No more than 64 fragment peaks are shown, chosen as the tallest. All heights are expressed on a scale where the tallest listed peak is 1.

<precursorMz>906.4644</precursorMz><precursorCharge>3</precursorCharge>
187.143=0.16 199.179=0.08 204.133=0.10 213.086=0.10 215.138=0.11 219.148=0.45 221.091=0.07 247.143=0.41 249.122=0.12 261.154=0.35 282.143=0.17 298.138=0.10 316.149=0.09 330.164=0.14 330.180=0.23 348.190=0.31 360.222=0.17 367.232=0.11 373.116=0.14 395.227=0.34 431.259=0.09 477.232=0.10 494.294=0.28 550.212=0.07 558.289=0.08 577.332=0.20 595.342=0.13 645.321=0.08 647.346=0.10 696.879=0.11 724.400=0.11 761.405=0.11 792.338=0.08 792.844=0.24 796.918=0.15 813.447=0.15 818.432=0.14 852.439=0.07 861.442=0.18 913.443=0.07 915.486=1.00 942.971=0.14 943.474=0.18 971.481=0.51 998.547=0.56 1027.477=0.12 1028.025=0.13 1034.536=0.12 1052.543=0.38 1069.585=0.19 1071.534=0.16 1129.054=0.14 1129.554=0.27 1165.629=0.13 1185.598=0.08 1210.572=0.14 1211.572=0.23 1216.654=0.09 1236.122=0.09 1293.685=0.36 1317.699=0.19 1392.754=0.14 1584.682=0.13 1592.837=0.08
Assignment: VFTLDSLGYEAEVGAIHPGGTTAAVGGK (99%)
Elemental formula: C121H189N31O40; Calculated mass: 2716.3708 Da; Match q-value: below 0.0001; Neutral mass: 2716.371 Da
Peak labels: y2 = 204.133; y3 = 261.154; y4 = 360.222; y5 = 431.259; y9 = 761.405; y10 = 818.432; y11 = 915.486; y12 = 1052.543; y13 = 1165.629; y15 = 1293.685; y15 2+ = 647.346; y16 = 1392.754; y16 2+ = 696.879; y18 = 1592.837; y18 2+ = 796.918; y19 2+ = 861.442; y20 2+ = 942.971; y21 2+ = 971.481; y22 2+ = 1028.025; y23 2+ = 1071.534; y24 2+ = 1129.054; y25 2+ = 1185.598; y26 2+ = 1236.122; b2 = 247.143; b3 = 348.190; y12-H2O = 1034.536; y19-H2O 2+ = 852.439; b3-H2O = 330.180; b5-H2O = 558.289; b6-H2O = 645.321; a2 = 219.148; int(TL-CO) = 187.143; int(TL) = 215.138; int(GY) = 221.091; int(FT) = 249.122; int(LDS-H2O) = 298.138; int(LDS) = 316.149; int(TLD) = 330.164; int(FTLD) = 477.232; y20 2+ M+1 = 943.474; y24 2+ M+1 = 1129.554

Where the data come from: Species of origin: Sparus aurata. Sample details: material: skin mucus; treatment: hypoxia. Cleavage enzyme: trypsin. Mass spectrometer used: Q Exactive.